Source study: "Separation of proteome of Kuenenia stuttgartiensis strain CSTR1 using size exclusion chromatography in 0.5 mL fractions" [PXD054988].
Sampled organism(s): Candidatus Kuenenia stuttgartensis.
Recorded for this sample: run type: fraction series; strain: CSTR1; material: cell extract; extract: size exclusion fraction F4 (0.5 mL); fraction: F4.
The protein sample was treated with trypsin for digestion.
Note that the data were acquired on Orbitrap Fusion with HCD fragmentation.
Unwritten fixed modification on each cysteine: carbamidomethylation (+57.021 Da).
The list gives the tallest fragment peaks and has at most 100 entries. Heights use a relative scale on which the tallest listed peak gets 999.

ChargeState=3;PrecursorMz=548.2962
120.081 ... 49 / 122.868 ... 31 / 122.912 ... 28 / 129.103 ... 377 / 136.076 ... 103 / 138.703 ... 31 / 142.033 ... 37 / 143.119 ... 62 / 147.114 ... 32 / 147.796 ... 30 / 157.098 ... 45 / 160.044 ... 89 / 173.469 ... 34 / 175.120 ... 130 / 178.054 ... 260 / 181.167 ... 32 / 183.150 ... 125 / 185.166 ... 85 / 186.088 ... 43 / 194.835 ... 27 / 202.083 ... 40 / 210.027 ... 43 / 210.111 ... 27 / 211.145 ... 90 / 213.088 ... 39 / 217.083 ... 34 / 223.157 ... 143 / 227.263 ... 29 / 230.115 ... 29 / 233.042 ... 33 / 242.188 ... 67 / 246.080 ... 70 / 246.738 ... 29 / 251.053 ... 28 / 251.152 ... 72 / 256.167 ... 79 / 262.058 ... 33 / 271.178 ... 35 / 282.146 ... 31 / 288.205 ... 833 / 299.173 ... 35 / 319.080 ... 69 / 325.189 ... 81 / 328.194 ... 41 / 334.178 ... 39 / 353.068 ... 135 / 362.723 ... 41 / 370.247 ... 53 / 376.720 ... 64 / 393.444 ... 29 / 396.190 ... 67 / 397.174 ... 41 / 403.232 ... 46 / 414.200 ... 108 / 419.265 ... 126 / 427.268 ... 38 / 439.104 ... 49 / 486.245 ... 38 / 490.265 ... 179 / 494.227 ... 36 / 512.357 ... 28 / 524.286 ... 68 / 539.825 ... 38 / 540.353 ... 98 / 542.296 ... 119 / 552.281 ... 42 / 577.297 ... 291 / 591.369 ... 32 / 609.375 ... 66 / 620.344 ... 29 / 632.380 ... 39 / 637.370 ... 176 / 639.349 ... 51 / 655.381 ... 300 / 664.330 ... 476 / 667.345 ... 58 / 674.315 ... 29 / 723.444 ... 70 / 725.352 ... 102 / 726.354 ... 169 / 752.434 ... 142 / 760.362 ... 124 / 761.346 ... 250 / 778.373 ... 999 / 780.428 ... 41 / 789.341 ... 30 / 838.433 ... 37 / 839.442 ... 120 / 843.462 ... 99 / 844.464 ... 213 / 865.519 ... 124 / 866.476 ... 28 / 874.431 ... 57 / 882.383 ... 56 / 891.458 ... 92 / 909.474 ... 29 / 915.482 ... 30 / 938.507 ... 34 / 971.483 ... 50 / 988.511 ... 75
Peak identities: y1+ = 175.120 | y2+ = 288.205 | y3+ = 403.232 | y4+ = 490.265 | y5+ = 577.297 | y6+ = 664.330 | y7+ = 778.373 | y8+ = 891.458 | y9+ = 988.511 | b2+ = 242.188 | b3+ = 370.247 | b4+ = 427.268 | b5+ = 540.353 | b6+ = 655.381 | b6++ = 328.194 | b7+ = 752.434 | b7++ = 376.720 | b8+ = 865.519 | y2-NH3+ = 271.178 | y7-H2O+ = 760.362 | y7-NH3+ = 761.346 | y8-NH3+ = 874.431 | y9-NH3+ = 971.483 | y9-NH3++ = 486.245 | b6-H2O+ = 637.370 | a5+ = 512.357 | precursor-H2O+++ = 542.296 | internal-PL-CO = 183.150 | internal-QG = 186.088 | internal-NS = 202.083 | internal-PL = 211.145 | internal-DP = 213.088 | internal-QGL = 299.173 | internal-PLN = 325.189 | internal-QGLD = 414.200
Hits:
1. IKQGLDPLNSSSDIR | high, 98%
PTMs: none
Monoisotopic mass: 1641.8686 Da
Precursor error: -1.1 ppm
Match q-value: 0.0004
Organism: Kuenenia stuttgartiensis
Residues whose order the peaks leave open: I1-K2